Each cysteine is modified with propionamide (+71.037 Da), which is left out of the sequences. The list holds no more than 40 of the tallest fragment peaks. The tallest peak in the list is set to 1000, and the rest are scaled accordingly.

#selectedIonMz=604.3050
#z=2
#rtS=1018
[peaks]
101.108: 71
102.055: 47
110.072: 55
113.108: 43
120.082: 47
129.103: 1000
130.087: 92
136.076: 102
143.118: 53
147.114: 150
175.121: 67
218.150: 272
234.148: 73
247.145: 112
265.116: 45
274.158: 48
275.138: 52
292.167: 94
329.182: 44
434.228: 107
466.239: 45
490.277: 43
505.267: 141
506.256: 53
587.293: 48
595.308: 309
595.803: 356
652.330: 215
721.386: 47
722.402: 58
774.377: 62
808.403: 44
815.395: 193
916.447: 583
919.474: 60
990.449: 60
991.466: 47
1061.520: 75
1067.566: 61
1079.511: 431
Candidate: KYTYFASEAK
Probability: 99%
Other candidates: none
Modifications: none | Calculated monoisotopic mass: 1206.5921 Da | Error: +2.8 ppm | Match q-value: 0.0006 | From protein: Rubrerythrin (SAMN02745219_03239, A0A1M6LTK3) | Position in protein: 26-35 | Neutral mass: 1206.595 Da | Order not shown by the fragments: S7-E8
Identified fragments: a1+ 101.11; E immonium 102.06; F immonium 120.08; y1-H2O+ 129.10; y1-NH3+ 130.09; Y immonium 136.08; y1+ 147.11; y2+ 218.15; b2-H2O+ 274.16; b2-NH3+ 275.14; b2+ 292.17; y3-H2O+ 329.18; y4+ 434.23; y5+ 505.27; precursor-H2O++ 595.31; precursor-NH3++ 595.80; y6+ 652.33; b6+ 774.38; y7+ 815.40; y8+ 916.45; b8+ 990.45; b9+ 1061.52; y9+ 1079.51

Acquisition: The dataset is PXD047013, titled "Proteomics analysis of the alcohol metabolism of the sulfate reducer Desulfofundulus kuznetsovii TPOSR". The sample material stems from Desulfofundulus sp. TPOSR. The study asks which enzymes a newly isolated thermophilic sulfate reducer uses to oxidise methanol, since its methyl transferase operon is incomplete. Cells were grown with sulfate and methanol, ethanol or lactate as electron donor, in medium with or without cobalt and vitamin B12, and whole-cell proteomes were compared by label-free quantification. Sample details: strain: TPOSR (DSM 110707); genome: GCF_011393055.1; material: cells; treatment: lactate (20 mM) as electron donor; time: mid-exponential phase. Cleavage enzyme: trypsin. MS2 spectra: HCD, acquired on Orbitrap Exploris 480.